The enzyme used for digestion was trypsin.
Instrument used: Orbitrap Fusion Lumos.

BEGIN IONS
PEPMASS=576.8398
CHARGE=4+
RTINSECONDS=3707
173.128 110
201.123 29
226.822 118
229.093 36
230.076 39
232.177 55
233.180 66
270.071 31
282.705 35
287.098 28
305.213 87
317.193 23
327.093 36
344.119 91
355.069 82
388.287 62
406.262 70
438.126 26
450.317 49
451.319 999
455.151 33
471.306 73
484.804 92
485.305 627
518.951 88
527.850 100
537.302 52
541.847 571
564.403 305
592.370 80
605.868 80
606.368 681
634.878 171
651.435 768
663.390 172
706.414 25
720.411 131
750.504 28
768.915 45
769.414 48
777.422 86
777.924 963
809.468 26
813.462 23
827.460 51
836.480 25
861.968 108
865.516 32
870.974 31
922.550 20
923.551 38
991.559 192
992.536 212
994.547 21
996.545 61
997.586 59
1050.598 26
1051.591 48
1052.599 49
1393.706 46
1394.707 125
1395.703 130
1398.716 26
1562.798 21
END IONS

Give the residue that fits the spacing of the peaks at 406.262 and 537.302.
For a gap of 131.040, the match is methionine (M), with residue mass 131.040.

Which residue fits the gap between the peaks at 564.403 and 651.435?
Subtraction gives 87.032, which matches the residue mass of serine (S) (87.032).

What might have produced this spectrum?
(tmtpro)-TMK(tmtpro)LEGGNDVSLK(tmtpro) (99%)

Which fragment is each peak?
internal SL-CO 173.128, internal SL 201.123, internal GGN 229.093, internal ND 230.076, y2^2 282.705, internal GND 287.098, whole tag 305.213, internal GGND 344.119, b1 406.262, y1 451.319, b3^2 485.305, b2 537.302, b4^2 541.847, y2 564.403, b5^2 606.368, b6^2 634.878, y3 651.435, b7^2 663.390, b8^2 720.411, y4 750.504, b9-H2O^2 768.915, b9-NH3^2 769.414, b9^2 777.924, b10^2 827.460, b11-H2O^2 861.968, b11^2 870.974

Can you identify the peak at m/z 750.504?
You are looking at y4 at m/z 750.504, which corresponds to the last 4 residues (VSLK), charge 1+.

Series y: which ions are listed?
y1, y2, y3 and y4.

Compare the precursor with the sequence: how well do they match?
Error -1.7 ppm vs. calculated m/z 576.8408.